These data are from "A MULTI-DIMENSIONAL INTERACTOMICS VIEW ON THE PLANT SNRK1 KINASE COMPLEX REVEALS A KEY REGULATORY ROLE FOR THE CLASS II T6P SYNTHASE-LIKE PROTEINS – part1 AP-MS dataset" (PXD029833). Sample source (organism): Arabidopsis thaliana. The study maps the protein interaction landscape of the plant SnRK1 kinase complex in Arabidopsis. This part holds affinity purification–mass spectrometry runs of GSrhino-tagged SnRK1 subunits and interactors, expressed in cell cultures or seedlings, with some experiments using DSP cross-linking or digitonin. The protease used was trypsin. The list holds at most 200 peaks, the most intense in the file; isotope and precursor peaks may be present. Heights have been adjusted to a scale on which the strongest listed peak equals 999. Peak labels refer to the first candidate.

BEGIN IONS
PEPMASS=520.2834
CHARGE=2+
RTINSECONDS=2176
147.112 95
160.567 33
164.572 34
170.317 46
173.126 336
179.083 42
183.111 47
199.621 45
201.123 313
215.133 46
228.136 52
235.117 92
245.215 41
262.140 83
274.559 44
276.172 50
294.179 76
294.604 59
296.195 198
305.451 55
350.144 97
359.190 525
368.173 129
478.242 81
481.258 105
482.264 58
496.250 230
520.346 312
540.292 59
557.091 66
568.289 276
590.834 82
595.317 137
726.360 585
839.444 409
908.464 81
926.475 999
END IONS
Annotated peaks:
ion	m/z
y1	147.112
a2	173.126
b2-18	183.111
b2	201.123
int(HP)	235.117
y2	262.140
b3-18	296.195
int(HPD)	350.144
y3	359.190
int(MVH)	368.173
y4-18	478.242
int(LMVH)	481.258
int(LMVH) M+1	482.264
y4	496.250
y5	595.317
y6	726.360
y7	839.444
y8-18	908.464
y8	926.475
Potential peptides:
1. ISLMVHPDK | firm
Mods: none
Chemical formula: C46H78N12O13S
Theoretical neutral mass: 1038.5532 Da
Error: -0.9 ppm
Source protein: Chaperone DnaJ-domain superfamily protein (At5g22080, Q9C580)
Protein positions: 61-69
Organism: Arabidopsis thaliana
Observed mass: 1038.552 Da
Order not shown by the fragments: none